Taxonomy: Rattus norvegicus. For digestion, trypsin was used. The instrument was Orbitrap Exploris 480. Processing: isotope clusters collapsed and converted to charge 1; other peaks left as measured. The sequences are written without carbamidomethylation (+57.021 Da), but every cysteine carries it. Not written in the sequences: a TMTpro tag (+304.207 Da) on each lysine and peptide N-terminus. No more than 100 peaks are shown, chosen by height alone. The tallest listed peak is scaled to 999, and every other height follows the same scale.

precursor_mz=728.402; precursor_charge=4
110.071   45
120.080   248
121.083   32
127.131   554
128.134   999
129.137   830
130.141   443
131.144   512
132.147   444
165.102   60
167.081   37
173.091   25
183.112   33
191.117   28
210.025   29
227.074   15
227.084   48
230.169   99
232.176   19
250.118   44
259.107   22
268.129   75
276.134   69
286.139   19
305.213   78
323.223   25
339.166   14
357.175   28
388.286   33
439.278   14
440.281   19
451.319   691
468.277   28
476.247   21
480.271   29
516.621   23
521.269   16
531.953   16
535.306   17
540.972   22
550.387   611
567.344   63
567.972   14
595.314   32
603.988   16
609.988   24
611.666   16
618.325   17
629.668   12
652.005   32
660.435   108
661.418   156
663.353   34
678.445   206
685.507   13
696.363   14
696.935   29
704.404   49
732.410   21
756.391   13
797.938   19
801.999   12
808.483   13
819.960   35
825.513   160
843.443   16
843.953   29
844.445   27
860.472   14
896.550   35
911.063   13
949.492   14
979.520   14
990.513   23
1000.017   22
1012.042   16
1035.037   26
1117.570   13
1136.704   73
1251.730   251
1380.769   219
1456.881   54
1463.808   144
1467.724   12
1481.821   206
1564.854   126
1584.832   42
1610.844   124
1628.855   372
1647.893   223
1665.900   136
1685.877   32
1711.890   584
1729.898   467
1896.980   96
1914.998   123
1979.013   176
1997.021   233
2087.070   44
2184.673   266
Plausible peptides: {"YVHKDETM(ox)TPSTAFQVK": "99%"}
Modifications: oxidation on M8; Calculated mass: 2909.5779 Da; Intensity explained: 81%; Cleavages seen: 14 of 16; Protein: Contactin-1 (Cntn1, Q63198); Residues: 769-785; Taxon: Rattus norvegicus; Precursor neutral mass: 2909.579 Da; Stretches of unproven order: P10-T12
Peak labels:
ion	m/z
y1	451.319
y2	550.387
y3	678.445
y4	825.513
y5	896.550
b1	468.277
b2	567.344
b3	704.404
b4	1136.704
b5	1251.730
b6	1380.769
b7	1481.821
b8	1628.855
b9	1729.898
y3-H2O	660.435
y3-NH3	661.418
y4-NH3	808.483
b7-H2O	1463.808
b7-H2O++	732.410
b8-CH4SO	1564.854
b8-H2O	1610.844
b9-CH4SO	1665.900
b9-H2O	1711.890
b12-H2O	1997.021
a1	440.281
int(TA)	173.091
int(TPS-H2O)	268.129
int(FQ)	276.134
int(TPS)	286.139
int(PSTA)	357.175
Imm-H	110.071
Imm-F	120.080
intact tag	305.213
tag reporter	127.131
tag reporter	128.134
tag reporter	129.137
tag reporter	130.141
tag reporter	131.144
tag reporter	132.147
Imm-F isotope	121.083